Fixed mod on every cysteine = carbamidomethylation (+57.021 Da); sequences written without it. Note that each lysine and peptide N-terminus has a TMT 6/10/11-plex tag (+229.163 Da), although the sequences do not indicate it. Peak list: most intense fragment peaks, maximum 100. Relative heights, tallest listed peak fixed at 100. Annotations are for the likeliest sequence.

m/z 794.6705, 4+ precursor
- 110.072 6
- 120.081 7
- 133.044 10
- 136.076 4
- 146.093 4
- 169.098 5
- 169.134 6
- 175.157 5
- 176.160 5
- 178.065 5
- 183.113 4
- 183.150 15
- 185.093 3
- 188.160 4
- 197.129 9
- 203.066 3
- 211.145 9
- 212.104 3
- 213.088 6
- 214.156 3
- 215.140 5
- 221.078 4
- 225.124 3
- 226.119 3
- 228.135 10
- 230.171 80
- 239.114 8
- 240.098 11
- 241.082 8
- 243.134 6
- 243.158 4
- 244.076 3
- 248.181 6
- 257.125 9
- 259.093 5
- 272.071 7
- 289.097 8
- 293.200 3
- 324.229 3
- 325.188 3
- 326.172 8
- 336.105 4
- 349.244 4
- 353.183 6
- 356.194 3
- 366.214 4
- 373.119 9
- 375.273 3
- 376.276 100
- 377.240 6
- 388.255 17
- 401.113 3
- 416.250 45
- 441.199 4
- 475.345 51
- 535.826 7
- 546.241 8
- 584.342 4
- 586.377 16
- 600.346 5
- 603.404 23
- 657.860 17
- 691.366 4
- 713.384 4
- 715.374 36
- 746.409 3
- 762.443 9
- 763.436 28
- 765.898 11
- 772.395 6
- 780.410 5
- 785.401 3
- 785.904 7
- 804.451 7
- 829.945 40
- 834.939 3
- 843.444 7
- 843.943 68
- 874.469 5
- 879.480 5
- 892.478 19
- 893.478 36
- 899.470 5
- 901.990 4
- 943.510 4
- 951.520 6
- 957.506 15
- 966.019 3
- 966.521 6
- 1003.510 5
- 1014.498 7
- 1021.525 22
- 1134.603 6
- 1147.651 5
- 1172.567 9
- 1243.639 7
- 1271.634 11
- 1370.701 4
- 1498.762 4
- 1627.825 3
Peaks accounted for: 376.28 -> y1 | 475.35 -> y2 | 603.40 -> y3 | 763.44 -> y4 | 892.48 -> y5 | 1021.53 -> y6 | 1134.60 -> y7 | 416.25 -> b1 | 584.34 -> b3 | 713.38 -> b4 | 535.83 -> b5^2 | 600.35 -> b6^2 | 657.86 -> b7^2 | 715.37 -> b8^2 | 765.90 -> b9^2 | 843.94 -> b11^2 | 893.48 -> b12^2 | 957.51 -> b13^2 | 586.38 -> y3-NH3 | 746.41 -> y4-NH3 | 874.47 -> y5-H2O | 1003.51 -> y6-H2O | 785.40 -> b10-H2O^2 | 834.94 -> b11-H2O^2 | 388.26 -> a1 | 169.10 -> int. PA | 215.14 -> int. LE-CO | 225.12 -> int. LE-H2O | 228.14 -> int. VQ | 241.08 -> int. EE-H2O | 243.13 -> int. LE | 257.13 -> int. QQ | 259.09 -> int. EE | 289.10 -> int. CQ | 356.19 -> int. VQQ | 899.47 -> int. PAEKEN[+0.9840] | 133.04 -> immonium C(cam) | 230.17 -> cleaved tag
Candidate peptides:
#1 WPAEKEN[+0.9840]DTGVVQQLEECQVK (prob. 0.99)
Formula: C130[13C]12H226N31[15N]3O45S | Theoretical neutral mass: 3174.6476 Da | Precursor mass error: +1.7 ppm | Bonds covered: 18 of 20 | Organism: Mus musculus | Order not shown by the fragments: P2-A3, G10-V11

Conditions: Sample source (organism): Mus musculus. Sample conditions: strain: C57BL/6J; material: pancreatic islets.